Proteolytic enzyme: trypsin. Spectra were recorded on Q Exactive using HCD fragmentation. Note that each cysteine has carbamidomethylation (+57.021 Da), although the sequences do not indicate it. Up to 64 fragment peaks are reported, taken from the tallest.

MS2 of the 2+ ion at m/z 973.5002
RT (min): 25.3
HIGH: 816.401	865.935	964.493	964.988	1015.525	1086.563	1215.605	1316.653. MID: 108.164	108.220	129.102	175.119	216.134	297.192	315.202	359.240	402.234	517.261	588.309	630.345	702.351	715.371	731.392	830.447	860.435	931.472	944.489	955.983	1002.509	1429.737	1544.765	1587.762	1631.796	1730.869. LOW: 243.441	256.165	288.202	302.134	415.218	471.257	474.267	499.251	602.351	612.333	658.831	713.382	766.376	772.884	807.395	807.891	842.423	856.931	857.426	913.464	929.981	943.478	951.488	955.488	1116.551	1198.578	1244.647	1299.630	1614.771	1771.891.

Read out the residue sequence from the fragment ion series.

In neutral form, the 2+ precursor at m/z 973.5002 has a mass of 1944.986 Da.

For the y series, read from the C-terminus and start from water plus a proton (19.018):
y1 175.119: +156.101 = R
y2 288.202: +113.083 = L/I
y3 359.240: +71.038 = A
y4 474.267: +115.027 = D
y5 588.309: +114.042 = N
y6 702.351: +114.042 = N
y7 830.447: +128.096 = K
y8 944.489: +114.042 = N
y9 1015.525: +71.036 = A
y10 1086.563: +71.038 = A
y11 1215.605: +129.042 = possibly E
y12 1316.653: +101.048 = T
y13 1429.737: +113.084 = L/I
y14 1544.765: +115.028 = D
y15 1631.796: +87.031 = S
y16 1730.869: +99.073 = V
From the last y ion to the intact peptide (MH+): 215.12 = a gap, perhaps K + S

Starting from a proton (1.007), the b series reads from the N-terminus:
b2 216.134: +215.127 = a gap, perhaps K + S
b3 315.202: +99.068 = V
b4 402.234: +87.032 = S
b5 517.261: +115.027 = D
b6 630.345: +113.084 = L/I
b7 731.392: +101.047 = T
b8 860.435: +129.043 = possibly E
b9 931.472: +71.037 = A
b10 1002.509: +71.037 = A
b11 1116.551: +114.042 = N
b12 1244.647: +128.096 = K
b 1587.762: +343.115 = an unresolved gap
b 1771.891: +184.129 = a gap, perhaps A + L/I
Remainder from the last b ion to MH+ minus water: 156.09 = R

From these steps alone: [gap 215.127]VSDLT[gap 129.043]AANKNNDALR. L stands for leucine or isoleucine, which have the same mass.

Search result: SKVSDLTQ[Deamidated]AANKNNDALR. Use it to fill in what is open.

215.127 = SK (calculated 215.127)
129.043 = Q[Deamidated] (calculated 129.043)
Total: 1944.986 Da calculated, 1944.986 Da from the precursor.

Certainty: confident, 99%
Assignments: y1 at 175.119 | b2 at 216.134 | y2 at 288.202 | b3-H2O at 297.192 | internal VSD at 302.134 | b3 at 315.202 | y3 at 359.240 | b4 at 402.234 | internal VSDL at 415.218 | y4 at 474.267 | b5-H2O at 499.251 | b5 at 517.261 | y5 at 588.309 | a6 at 602.351 | b6-H2O at 612.333 | b6 at 630.345 | y12++ at 658.831 | y6 at 702.351 | b7-H2O at 713.382 | y13++ at 715.371 | b7 at 731.392 | y14++ at 772.884 | y15-H2O++ at 807.395 | y15-NH3++ at 807.891 | y15++ at 816.401 | y7 at 830.447 | b8-H2O at 842.423 | y16-H2O++ at 856.931 | y16-NH3++ at 857.426 | b8 at 860.435 | y16++ at 865.935 | b9-H2O at 913.464 | y17++ at 929.981 | b9 at 931.472 | y8 at 944.489 | p-H2O++ at 964.493 | p-NH3++ at 964.988 | b10 at 1002.509 | y9 at 1015.525 | y10 at 1086.563 | b11 at 1116.551 | y11-NH3 at 1198.578 | y11 at 1215.605 | b12 at 1244.647 | y12-NH3 at 1299.630 | y12 at 1316.653 | y13 at 1429.737 | y14 at 1544.765 | b15 at 1587.762 | y15-NH3 at 1614.771 | y15 at 1631.796 | y16 at 1730.869 | b17 at 1771.891